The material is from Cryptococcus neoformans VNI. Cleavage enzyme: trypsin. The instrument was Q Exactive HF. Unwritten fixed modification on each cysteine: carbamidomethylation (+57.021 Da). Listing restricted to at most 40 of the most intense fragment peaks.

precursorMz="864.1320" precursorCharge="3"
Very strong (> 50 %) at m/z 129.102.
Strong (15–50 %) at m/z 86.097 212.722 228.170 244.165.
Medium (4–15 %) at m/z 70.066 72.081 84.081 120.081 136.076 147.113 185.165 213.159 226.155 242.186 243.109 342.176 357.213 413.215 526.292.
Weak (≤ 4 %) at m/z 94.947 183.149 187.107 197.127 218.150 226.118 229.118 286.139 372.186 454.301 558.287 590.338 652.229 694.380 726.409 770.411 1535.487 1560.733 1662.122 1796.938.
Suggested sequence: VKESNEITSFYLKPVEGSGAPLPK (90%)
Formula: C118H188N28O37
Precursor mass error: +2.0 ppm
Share of listed intensity explained: 67%
Bond coverage: 9 of 23
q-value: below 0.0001
Protein's organism: Cryptococcus neoformans
Measured neutral mass: 2589.374 Da
Explained peaks:
- y1-H2O, 129.102
- y2, 244.165
- b2, 228.170
- immonium L/I, 86.097
- immonium P, 70.066
- immonium V, 72.081
- immonium K-NH3, 84.081
- immonium Y, 136.076
- b3, 357.213
- y11++, 526.292
- y1, 147.113
- y2-H2O, 226.155
- immonium F, 120.081
- y4, 454.301
- internal VEG, 286.139
- y12++, 590.338
- b13++, 770.411
- y8, 726.409
- b5, 558.287
- internal GAP, 226.118